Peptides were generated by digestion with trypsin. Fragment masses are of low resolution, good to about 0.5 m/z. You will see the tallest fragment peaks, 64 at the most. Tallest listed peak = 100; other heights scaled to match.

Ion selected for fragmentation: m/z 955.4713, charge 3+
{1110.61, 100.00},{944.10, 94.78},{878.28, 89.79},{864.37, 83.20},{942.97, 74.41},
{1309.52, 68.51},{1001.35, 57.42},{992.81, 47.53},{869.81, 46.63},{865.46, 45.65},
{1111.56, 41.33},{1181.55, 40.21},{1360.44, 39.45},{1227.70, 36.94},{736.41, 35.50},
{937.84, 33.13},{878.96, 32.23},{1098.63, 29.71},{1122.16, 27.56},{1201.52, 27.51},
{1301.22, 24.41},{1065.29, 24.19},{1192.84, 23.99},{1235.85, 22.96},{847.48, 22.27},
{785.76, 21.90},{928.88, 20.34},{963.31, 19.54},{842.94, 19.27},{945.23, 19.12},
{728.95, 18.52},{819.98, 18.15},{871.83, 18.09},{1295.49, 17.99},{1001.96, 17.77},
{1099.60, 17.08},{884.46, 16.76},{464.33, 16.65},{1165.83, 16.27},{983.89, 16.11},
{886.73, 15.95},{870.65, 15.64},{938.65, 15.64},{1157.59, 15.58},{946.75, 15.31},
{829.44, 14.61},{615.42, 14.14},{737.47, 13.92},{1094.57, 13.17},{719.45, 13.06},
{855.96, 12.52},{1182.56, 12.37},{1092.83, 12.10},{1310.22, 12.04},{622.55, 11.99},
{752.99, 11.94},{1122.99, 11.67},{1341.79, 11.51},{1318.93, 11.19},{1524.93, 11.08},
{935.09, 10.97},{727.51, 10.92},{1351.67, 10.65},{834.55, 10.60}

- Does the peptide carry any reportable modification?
  No, nothing to report.

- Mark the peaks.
  464.33 y4 | 736.41 y7 | 864.37 y8 | 1110.61 y10 | 1181.55 y11 | 1098.63 b11 | 1227.70 b12 | 785.76 b15^2 | 878.28 b17^2 | 1001.35 b19^2 | 1065.29 b20^2 | 1122.16 b21^2 | 1165.83 b22^2 | 1309.52 b25^2 | 847.48 y8-NH3 | 1235.85 b24-H2O^2 | 737.47 y7 isotope | 865.46 y8 isotope | 1099.60 b11 isotope | 1182.56 y11 isotope

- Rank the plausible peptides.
  VIGNSGDKVDIELNDNAFVQNSASETK 0.99

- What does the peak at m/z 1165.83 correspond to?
  m/z 1165.83 corresponds to b22^2, i.e. the first 22 residues (VIGNSGDKVDIELNDNAFVQNS), charge 2+.

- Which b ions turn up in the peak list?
  b11, b12, b15, b17, b19, b20, b21, b22 and b25.

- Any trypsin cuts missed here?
  The number of missed sites is 1: after K8.